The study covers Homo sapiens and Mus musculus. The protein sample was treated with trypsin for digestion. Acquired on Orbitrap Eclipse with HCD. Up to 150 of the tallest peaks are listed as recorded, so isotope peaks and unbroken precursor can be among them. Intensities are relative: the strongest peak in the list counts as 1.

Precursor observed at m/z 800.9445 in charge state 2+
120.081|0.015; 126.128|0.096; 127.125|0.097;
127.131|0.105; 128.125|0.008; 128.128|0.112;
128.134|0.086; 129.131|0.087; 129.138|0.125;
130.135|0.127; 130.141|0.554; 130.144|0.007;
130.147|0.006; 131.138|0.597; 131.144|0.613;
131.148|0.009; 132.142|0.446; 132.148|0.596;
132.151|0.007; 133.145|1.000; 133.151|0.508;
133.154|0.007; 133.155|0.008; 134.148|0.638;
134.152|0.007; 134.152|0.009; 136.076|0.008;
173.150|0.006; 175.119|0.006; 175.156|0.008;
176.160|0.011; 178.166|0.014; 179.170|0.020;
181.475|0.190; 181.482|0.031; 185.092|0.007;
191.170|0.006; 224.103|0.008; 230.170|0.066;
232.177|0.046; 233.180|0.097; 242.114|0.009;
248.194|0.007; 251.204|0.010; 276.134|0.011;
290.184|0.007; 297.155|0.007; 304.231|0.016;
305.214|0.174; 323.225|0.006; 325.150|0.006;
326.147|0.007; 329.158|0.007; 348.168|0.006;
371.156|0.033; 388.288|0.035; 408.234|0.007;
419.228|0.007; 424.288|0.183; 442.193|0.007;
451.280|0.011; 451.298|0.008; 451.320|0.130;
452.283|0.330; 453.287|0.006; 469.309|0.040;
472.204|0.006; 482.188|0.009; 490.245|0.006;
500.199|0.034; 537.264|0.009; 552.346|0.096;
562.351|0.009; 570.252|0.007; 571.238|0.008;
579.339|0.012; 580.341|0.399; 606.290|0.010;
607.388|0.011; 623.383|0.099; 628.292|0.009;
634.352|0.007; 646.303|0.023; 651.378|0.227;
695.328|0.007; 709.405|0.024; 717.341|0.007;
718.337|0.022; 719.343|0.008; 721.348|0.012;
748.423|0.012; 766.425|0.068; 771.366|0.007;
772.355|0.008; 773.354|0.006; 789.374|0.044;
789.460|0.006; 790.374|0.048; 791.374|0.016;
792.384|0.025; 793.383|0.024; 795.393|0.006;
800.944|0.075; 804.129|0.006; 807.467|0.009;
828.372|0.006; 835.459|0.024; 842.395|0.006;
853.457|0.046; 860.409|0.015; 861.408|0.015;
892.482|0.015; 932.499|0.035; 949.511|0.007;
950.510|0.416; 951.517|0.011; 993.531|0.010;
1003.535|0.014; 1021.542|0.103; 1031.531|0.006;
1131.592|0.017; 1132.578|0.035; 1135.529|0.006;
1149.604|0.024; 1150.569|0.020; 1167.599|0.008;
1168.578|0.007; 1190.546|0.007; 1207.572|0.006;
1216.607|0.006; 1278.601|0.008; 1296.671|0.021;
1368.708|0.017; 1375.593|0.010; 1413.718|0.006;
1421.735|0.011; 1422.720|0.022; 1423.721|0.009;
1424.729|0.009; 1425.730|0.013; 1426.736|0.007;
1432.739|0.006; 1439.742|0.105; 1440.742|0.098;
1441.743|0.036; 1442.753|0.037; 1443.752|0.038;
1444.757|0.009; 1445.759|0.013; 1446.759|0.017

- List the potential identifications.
  [TMTpro]-FQAPSGEEK[TMTpro]
ID confidence: confident
Other contenders: none close

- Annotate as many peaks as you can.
  133.15 = reporter ion | 134.15 = reporter ion | 131.14 = reporter ion | 131.14 = reporter ion | 132.15 = reporter ion | 130.14 = reporter ion | 133.15 = reporter ion | 132.14 = reporter ion | 950.51 = y6 | 580.34 = b2 | 452.28 = b1 | 651.38 = b3 | 424.29 = a1 | 305.21 = whole tag | 451.32 = y1 | 130.14 = reporter ion | 129.14 = reporter ion | 128.13 = reporter ion | 127.13 = reporter ion | 623.38 = a3 | 127.13 = reporter ion | 126.13 = reporter ion | 552.35 = a2 | 129.13 = reporter ion | 128.13 = reporter ion | 800.94 = prec(2+) | 766.43 = y4 | 853.46 = y5 | 932.50 = y6-18 | 500.20 = int. PSGEE | 371.16 = int. PSGE | 1149.60 = y8 | 835.46 = b5 | 709.41 = y3 | 1150.57 = b8 | 1131.59 = y8-18 | 120.08 = F immonium | 892.48 = b6 | 748.42 = b4 | 951.52 = y6 iso1 | 134.15 = reporter ion | 807.47 = a5 | 131.15 = reporter ion | 242.11 = int. PSG | 562.35 = y2-18 | 133.16 = reporter ion | 224.10 = int. PSG-18 | 128.13 = reporter ion | 185.09 = int. PS | 133.15 = reporter ion | 634.35 = b3-17 | 297.16 = int. QAP | 134.15 = reporter ion | 130.14 = reporter ion | 132.15 = reporter ion | 453.29 = b1 iso1 | 130.15 = reporter ion

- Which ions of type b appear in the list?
  b1, b2, b3, b4, b5, b6 and b8.

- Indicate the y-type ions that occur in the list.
  y1, y3, y4, y5, y6 and y8.